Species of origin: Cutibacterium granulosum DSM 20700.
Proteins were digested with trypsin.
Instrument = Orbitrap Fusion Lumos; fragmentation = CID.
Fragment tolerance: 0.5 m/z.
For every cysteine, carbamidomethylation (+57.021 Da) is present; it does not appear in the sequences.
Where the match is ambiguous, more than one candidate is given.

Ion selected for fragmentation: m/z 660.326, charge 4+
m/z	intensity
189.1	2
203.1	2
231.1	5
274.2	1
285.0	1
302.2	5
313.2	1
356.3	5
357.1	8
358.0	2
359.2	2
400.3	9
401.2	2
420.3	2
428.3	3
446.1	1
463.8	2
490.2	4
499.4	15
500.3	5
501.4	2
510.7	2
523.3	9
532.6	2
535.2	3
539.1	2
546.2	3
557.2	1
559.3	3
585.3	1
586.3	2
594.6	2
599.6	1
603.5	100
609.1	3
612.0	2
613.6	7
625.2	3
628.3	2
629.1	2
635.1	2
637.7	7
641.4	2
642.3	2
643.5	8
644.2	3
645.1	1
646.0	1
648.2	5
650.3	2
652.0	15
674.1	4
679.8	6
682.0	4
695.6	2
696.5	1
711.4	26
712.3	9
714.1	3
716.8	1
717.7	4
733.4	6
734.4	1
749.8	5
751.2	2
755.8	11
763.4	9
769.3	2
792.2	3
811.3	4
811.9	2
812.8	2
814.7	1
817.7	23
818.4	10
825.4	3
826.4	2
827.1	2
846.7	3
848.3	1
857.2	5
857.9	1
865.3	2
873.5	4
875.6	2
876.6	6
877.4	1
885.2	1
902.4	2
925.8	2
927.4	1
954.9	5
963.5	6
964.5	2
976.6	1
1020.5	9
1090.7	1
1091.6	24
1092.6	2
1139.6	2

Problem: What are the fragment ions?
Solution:
b3-H2O: 357.1
b3-H2O isotope: 358.0
y3: 400.3
y3 isotope: 401.2
b4: 490.2
y4: 499.4
y4 isotope: 500.3
b5: 603.5
y12++: 682.0
y6: 711.4
y6 isotope: 712.3
y20+++: 755.8
y21+++: 817.7
y7: 825.4
b15++: 857.2

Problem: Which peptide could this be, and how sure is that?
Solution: TSWDINAHTLHIADHTNPDVPQR - high, 99%

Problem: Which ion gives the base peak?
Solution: The peak at m/z 603.5 comes from b5, that is, the first 5 residues (TSWDI), charge 1+.

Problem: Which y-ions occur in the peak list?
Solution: y3, y4, y6, y7, y12, y20 and y21.

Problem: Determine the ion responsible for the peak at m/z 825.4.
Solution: The ion y7 accounts for m/z 825.4: the last 7 residues (NPDVPQR), charge 1+.

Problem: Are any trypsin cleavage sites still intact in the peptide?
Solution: None were missed.